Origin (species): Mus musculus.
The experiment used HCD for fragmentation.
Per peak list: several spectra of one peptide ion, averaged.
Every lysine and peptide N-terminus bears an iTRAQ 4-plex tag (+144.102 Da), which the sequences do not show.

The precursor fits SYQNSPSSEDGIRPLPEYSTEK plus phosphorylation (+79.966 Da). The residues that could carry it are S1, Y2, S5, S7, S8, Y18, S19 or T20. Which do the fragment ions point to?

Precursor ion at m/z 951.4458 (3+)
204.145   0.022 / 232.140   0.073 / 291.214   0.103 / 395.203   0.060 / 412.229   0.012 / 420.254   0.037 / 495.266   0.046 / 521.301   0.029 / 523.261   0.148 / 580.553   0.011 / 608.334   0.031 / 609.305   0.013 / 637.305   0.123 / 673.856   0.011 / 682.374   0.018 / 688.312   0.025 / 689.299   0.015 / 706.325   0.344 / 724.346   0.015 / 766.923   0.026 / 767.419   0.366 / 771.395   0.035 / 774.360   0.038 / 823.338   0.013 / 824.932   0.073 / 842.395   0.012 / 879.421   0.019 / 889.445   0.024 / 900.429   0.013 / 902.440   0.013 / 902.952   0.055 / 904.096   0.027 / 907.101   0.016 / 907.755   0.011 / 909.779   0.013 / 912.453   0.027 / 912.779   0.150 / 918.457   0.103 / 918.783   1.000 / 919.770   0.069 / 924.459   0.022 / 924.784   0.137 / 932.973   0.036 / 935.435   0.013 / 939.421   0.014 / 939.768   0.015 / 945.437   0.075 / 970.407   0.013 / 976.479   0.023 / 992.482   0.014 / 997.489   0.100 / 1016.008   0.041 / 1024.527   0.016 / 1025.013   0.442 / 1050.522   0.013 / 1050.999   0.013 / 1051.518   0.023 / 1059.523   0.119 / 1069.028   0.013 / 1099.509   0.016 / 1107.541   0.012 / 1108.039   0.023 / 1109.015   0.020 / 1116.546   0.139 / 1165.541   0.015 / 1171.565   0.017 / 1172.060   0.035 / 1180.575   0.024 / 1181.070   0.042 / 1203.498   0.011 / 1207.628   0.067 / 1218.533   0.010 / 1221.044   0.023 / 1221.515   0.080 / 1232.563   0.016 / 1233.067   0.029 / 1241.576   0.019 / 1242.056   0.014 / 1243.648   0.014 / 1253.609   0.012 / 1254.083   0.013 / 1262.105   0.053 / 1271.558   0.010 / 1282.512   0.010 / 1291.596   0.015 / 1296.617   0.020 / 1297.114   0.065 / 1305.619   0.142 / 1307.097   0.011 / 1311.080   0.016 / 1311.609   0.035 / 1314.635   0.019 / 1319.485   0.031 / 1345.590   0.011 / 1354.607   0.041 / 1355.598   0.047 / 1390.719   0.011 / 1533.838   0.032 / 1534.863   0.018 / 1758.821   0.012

The evidence from y16²⁺ at 976.479 and y17²⁺ at 1025.013 fits S5 and not S7. Evidence: b2 at 395.203, b3 at 523.261 and b4 at 637.305. Fits S5. Does not fit Y2. Modification at S5 explains y15²⁺ at 932.973, y16²⁺ at 976.479 and y17²⁺ at 1025.013; modification at S8 does not. The site is S5: SYQNS[+79.9663]PSSEDGIRPLPEYSTEK.

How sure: 0.95
Peak annotations: a1 (204.145), b1 (232.140), y1 (291.214), b2 (395.203), y2 (420.254), a3 (495.266), y3 (521.301), b3 (523.261), y4 (608.334), a4 (609.305), b4 (637.305), y10-NH3²⁺ (673.856), y10²⁺ (682.374), b5-H3PO4 (706.325), y12²⁺ (767.419), y5 (771.395), b13-H3PO4²⁺ (774.360), b13²⁺ (823.338), y13²⁺ (824.932), b15-H3PO4²⁺ (879.421), y14²⁺ (889.445), y6 (900.429), precursor-H3PO4³⁺ (918.783), y15-NH3²⁺ (924.459), y15²⁺ (932.973), precursor-H2O³⁺ (945.437), y16²⁺ (976.479), b17-H3PO4²⁺ (992.482), y7 (997.489), y17-H2O²⁺ (1016.008), y17²⁺ (1025.013), y18-H3PO4²⁺ (1059.523), y18-H2O²⁺ (1099.509), y19-H3PO4²⁺ (1116.546), y19²⁺ (1165.541), y20-H3PO4²⁺ (1180.575), y20-H3PO4²⁺ isotope (1181.070), y9 (1207.628), y20-NH3²⁺ (1221.044), b10-H3PO4 (1221.515), b21-H3PO4²⁺ (1232.563), b21-H3PO4²⁺ isotope (1233.067), y21-H3PO4²⁺ (1262.105), y21²⁺ (1311.080), b10 (1319.485), y12 (1533.838), y12 isotope (1534.863)